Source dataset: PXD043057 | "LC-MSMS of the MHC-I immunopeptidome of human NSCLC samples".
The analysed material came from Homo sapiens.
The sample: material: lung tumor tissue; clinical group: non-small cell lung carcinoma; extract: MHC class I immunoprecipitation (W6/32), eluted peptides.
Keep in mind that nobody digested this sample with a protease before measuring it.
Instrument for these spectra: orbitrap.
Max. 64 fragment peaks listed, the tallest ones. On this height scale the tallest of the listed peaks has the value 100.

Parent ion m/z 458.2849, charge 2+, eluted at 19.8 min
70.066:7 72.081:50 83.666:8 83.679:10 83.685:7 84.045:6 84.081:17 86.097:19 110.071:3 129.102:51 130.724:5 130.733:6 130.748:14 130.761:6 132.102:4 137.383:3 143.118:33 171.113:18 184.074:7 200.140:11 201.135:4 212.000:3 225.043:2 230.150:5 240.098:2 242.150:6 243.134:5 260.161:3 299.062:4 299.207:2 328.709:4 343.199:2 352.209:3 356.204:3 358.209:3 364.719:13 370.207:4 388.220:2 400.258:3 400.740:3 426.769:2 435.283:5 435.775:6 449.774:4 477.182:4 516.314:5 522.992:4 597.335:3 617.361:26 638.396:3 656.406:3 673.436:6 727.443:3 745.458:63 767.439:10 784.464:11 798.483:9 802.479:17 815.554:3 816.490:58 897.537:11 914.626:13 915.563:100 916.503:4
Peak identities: 132.102 is y1 +I | 260.161 is y2 +Q | 388.220 is y3 +Q | 516.314 is y4 +K | 617.361 is y5 +T | 745.458 is y6 +K | 816.490 is y7 +A | 171.113 is b2 +VA | 299.207 is b3 +K | 400.258 is b4 +T | 656.406 is b6 +KQ | 328.709 is b6^2+ | 784.464 is b7 +Q | 242.150 is y2-H2O | 243.134 is y2-NH3 | 370.207 is y3-H2O | 727.443 is y6-H2O | 364.719 is y6-NH3^2+ | 798.483 is y7-H2O | 638.396 is b6-H2O | 767.439 is b7-NH3 | 143.118 is a2 | 449.774 is precursor-NH3^2+ | 915.563 is precursor | 200.140 is int(AK) | 230.150 is int(KT) | 358.209 is int(TKQ) | 72.081 is imm. V | 84.045 is imm. Q-NH3 | 84.081 is imm. K-NH3 | 86.097 is imm. L/I
Proposed peptide: VAKTKQQI
Match confidence: 99%
Other possibilities: none close
Mods: none | Share of listed intensity explained: 68% | From protein: Flotillin-1 (FLOT1, O75955) | Measured neutral mass: 914.555 Da